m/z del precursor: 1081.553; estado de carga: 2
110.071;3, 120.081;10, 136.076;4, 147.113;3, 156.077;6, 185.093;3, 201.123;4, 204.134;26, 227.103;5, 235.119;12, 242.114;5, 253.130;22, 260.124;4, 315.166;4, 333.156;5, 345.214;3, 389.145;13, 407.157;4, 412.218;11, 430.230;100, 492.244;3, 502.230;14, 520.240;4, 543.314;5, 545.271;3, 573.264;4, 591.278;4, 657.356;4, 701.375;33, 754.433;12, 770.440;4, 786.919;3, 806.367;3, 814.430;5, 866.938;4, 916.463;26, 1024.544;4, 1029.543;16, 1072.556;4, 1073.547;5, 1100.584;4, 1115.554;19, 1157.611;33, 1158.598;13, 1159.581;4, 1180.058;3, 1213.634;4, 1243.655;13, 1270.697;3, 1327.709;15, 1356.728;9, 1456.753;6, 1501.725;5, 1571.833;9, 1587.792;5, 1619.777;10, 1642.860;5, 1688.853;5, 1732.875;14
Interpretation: DGFSLASQLKSEELNLPEGK, 99%
Modified residues: none
Formula: C94H152N24O34
Calculated monoisotopic mass: 2161.0903 Da
Explained intensity: 56%
Backbone bonds with an ion: 12 of 19
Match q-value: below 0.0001
From protein: Unconventional myosin-XVIIIa (MYO18A, Q92614)
Neutral mass: 2161.091 Da
Peaks accounted for:
- imm F, 120.081
- y1, 147.113
- internal SL, 201.123
- y2, 204.134
- internal PE, 227.103
- y3-18, 315.166
- b4-18, 389.145
- b4, 407.157
- y4-18, 412.218
- y4, 430.230
- a5, 492.244
- b5-18, 502.230
- b5, 520.240
- y5, 543.314
- b6-18, 573.264
- b6, 591.278
- y6, 657.356
- y7, 770.440
- b8, 806.367
- b16(2+), 866.938
- b10-18, 1029.543
- p-18(2+), 1072.556
- y10, 1115.554
- y11, 1243.655
- y12, 1356.728
- y14, 1571.833
- b15, 1619.777
- y15, 1642.860
- b16, 1732.875

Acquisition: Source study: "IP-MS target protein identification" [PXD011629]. Sample details: material: SDS-PAGE gel band of immunoprecipitate; treatment: immunoprecipitation with monoclonal antibody; extract: antibody pull-down, in-gel digest. The protein sample was treated with trypsin for digestion. Spectra were acquired by HCD fragmentation.